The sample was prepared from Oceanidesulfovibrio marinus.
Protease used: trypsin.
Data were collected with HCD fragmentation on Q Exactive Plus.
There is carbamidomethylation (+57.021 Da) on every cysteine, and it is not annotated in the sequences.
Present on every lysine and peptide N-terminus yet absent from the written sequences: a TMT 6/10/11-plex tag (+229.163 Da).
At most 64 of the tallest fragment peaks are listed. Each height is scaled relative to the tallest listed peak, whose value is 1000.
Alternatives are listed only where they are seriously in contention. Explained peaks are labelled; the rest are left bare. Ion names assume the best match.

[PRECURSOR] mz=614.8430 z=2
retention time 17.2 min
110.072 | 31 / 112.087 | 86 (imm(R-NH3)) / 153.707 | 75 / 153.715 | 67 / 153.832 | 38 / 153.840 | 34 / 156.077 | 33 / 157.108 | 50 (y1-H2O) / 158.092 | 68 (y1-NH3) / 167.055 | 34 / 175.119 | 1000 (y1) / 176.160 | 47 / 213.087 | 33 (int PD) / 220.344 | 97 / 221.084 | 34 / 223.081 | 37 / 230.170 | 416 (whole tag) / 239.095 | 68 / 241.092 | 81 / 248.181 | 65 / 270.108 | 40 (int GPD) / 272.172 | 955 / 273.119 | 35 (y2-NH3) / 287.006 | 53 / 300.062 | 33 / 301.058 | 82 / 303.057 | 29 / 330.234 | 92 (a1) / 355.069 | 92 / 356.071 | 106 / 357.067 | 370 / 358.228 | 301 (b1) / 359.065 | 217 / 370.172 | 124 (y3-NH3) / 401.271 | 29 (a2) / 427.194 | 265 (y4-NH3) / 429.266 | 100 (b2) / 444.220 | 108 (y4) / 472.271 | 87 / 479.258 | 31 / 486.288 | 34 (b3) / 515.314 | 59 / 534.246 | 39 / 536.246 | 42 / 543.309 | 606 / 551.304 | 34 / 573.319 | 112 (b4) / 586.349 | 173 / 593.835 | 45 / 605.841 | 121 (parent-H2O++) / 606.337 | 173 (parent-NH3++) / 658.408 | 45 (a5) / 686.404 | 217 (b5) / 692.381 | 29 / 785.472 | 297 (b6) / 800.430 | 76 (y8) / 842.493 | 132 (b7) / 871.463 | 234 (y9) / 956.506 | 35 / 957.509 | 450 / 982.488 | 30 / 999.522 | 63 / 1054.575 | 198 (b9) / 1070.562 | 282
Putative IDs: {"QAGSLVGPDR": "very likely, 90%"}
PTMs: only the fixed ones; Chemical formula: C49[13C]4H90N15[15N]O17; Intensity explained: 48%; Cleavages seen: 8 of 9; From protein: Alanine--tRNA ligase (alaS, A0ABX6NMT4); Location: 593-602; Stretches of unproven order: P8-D9